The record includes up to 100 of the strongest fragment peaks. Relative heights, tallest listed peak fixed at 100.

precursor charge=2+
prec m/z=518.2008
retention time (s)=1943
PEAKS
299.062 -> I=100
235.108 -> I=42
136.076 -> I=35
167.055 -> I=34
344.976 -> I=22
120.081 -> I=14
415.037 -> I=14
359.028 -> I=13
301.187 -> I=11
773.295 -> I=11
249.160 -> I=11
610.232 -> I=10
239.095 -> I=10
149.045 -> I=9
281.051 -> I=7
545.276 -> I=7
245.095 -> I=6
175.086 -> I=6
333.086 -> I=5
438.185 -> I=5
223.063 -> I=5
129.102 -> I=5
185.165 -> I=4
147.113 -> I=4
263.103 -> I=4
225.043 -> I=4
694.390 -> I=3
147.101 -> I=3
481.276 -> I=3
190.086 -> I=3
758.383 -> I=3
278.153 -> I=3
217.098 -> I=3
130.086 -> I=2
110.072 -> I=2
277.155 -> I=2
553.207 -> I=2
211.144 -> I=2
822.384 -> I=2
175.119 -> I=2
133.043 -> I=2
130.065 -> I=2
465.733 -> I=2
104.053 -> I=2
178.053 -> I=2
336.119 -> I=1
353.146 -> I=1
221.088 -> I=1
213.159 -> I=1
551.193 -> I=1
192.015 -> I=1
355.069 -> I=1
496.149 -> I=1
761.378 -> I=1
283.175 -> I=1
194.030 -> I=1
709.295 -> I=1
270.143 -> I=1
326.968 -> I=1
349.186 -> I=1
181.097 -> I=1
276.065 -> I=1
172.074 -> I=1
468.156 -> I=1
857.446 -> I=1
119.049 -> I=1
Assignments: 104.053 = immonium M, 120.081 = immonium F, 129.102 = y1-H2O+, 130.086 = y1-NH3+, 133.043 = immonium C(cam), 136.076 = immonium Y, 147.113 = y1+, 235.108 = a2+, 245.095 = b2-H2O+, 263.103 = b2+, 278.153 = y2+, 333.086 = int. GDC[Carbamidomethyl], 336.119 = int. YGD, 438.185 = y3+, 496.149 = int. YGDC[Carbamidomethyl], 553.207 = y4+, 610.232 = y5+, 773.295 = y6+
What it could be:
  DFYGDC[Carbamidomethyl]MK, probability 99%
Theoretical neutral mass: 1034.3838 Da | Error: +3.2 ppm | Bond coverage: 6 of 7 | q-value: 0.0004 | Precursor neutral mass: 1034.387 Da | Order not shown by the fragments: D1-F2

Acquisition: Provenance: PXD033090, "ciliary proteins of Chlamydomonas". This one is from Chlamydomonas reinhardtii. Experimental condition: strain: 21gr (CC-1690, mt+); genotype: wild type; material: cilia. Proteins were cut into peptides with trypsin. Instrument: Q Exactive HF, HCD.